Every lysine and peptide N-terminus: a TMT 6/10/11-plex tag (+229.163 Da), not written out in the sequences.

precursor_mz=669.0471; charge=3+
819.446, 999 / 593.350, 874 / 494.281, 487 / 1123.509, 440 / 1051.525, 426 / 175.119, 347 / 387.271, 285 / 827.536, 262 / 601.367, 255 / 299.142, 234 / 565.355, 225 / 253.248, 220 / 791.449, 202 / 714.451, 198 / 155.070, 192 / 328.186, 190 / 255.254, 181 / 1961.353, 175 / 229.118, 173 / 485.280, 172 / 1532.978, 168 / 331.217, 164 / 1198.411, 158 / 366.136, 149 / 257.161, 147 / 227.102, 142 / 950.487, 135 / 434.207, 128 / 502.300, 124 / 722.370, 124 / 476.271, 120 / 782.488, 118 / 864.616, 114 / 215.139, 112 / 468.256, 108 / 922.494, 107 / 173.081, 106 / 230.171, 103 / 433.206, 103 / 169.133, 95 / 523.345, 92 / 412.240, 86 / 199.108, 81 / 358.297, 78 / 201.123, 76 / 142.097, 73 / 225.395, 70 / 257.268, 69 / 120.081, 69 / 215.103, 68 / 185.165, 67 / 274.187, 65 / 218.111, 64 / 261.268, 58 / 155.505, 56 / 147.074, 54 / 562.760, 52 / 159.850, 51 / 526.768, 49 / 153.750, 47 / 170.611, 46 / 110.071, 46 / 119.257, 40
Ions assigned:
m/z 175.119: y1
m/z 274.187: y2
m/z 387.271: y3
m/z 502.300: y4
m/z 601.367: y5
m/z 714.451: y6
m/z 827.536: y7
m/z 331.217: b1
m/z 494.281: b2
m/z 593.350: b3
m/z 819.446: b5
m/z 950.487: b6
m/z 257.161: y2-17
m/z 476.271: b2-18
m/z 565.355: a3
m/z 791.449: a5
m/z 922.494: a6
m/z 199.108: int. PE-28
m/z 201.123: int. VE-28
m/z 215.103: int. VD
m/z 227.102: int. PE
m/z 229.118: int. VE
m/z 328.186: int. LVD
m/z 230.171: tag ion
Peptide candidates:
1. TYVPEMVELLVDIVR (99%)
Modifications: only the fixed ones
Monoisotopic mass: 2004.1168 Da
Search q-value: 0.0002
Precursor neutral mass: 2004.119 Da
Order not fixed by the main ion series: P4-E5, V7-E8

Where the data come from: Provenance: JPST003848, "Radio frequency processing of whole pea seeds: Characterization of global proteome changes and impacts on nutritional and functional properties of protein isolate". Sample species: Lathyrus oleraceus subsp. oleraceus. The protein sample was treated with trypsin for digestion. Instrument of acquisition: Q Exactive.